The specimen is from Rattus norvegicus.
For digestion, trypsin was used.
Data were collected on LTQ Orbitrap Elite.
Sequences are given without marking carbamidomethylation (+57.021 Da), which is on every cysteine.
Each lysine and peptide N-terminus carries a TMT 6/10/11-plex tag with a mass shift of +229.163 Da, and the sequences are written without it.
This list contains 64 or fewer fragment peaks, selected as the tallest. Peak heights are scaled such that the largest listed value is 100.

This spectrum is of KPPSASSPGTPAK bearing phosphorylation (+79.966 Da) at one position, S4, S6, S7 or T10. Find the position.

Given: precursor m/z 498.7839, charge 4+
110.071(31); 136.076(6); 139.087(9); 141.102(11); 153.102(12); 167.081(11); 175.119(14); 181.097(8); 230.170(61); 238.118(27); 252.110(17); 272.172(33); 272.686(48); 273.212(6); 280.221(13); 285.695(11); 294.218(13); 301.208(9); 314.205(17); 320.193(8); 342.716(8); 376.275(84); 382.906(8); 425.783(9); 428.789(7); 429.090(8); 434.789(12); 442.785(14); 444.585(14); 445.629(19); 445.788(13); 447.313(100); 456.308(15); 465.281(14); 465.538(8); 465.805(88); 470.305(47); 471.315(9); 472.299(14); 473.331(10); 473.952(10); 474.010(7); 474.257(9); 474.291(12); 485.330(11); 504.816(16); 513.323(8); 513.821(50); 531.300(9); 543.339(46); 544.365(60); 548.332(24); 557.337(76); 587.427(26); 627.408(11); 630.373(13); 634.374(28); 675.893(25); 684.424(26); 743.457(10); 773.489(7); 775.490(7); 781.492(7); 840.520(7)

For b7^2 at 557.337 and b9^2 at 634.374, T10 gives a match and placement on S7 gives none. The modification must be on T10, not on S6, to fit b6^2 at 513.821, b7^2 at 557.337 and b9^2 at 634.374. Checked against b5^2 at 470.305, b6^2 at 513.821 and b7^2 at 557.337: T10 fits, no fit for S4. Localized to T10: KPPSASSPGT[+79.9663]PAK.

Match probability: 99%
Peak identities:
* 376.28 = y1 +K
* 447.31 = y2 +A
* 544.37 = y3 +P
* 272.69 = y3^2
* 587.43 = b1 +K
* 294.22 = b1^2
* 434.79 = b4^2 +PPS
* 470.31 = b5^2 +A
* 513.82 = b6^2 +S
* 557.34 = b7^2 +S
* 634.37 = b9^2 +PG
* 627.41 = y4-98
* 314.21 = y4-98^2
* 684.42 = y5-98
* 342.72 = y5-98^2
* 425.78 = b4-18^2
* 504.82 = b6-18^2
* 548.33 = b7-18^2
* 675.89 = b10-98^2
* 474.29 = prec-98^4
* 230.17 = intact tag